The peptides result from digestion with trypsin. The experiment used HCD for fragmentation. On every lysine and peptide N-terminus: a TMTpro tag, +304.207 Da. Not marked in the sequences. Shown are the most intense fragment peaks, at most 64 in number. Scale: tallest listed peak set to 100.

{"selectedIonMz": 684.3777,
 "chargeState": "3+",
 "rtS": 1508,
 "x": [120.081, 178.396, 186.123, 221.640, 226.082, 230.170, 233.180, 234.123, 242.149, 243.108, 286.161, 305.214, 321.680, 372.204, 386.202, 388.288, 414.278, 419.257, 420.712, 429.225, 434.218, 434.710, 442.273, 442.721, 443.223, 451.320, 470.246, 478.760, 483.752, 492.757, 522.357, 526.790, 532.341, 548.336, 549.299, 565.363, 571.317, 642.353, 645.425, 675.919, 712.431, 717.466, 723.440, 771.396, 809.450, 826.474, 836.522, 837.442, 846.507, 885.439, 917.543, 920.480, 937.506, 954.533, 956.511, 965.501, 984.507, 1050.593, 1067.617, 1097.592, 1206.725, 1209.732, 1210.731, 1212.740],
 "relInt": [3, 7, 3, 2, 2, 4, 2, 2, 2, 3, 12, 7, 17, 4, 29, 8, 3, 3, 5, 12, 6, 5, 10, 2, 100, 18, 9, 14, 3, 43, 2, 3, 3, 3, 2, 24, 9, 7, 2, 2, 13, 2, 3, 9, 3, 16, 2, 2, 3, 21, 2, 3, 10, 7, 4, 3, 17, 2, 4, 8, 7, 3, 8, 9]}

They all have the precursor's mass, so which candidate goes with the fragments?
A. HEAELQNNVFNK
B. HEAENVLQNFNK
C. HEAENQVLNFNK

B fits best.

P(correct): 0.99
Assigned peaks: b5++ at 443.22, b6++ at 492.76, b4++ at 386.20, y2 at 565.36, b5 at 885.44, y1 at 451.32, b3++ at 321.68, b6 at 984.51, y4 at 826.47, y3 at 712.43, b2++ at 286.16, b1 at 442.27, y5-NH3 at 937.51, b2 at 571.32, b4 at 771.40, b7 at 1097.59, intact tag at 305.21, y5 at 954.53, b3 at 642.35, b5-H2O++ at 434.22, b5-NH3++ at 434.71, a6 at 956.51, y6 at 1067.62, y4-NH3 at 809.45, internal QN at 243.11, b6-H2O++ at 483.75, imm(F) at 120.08, a1 at 414.28, y2-NH3 at 548.34, b7++ at 549.30, b1++ at 221.64, internal LQ at 242.15, y6-NH3 at 1050.59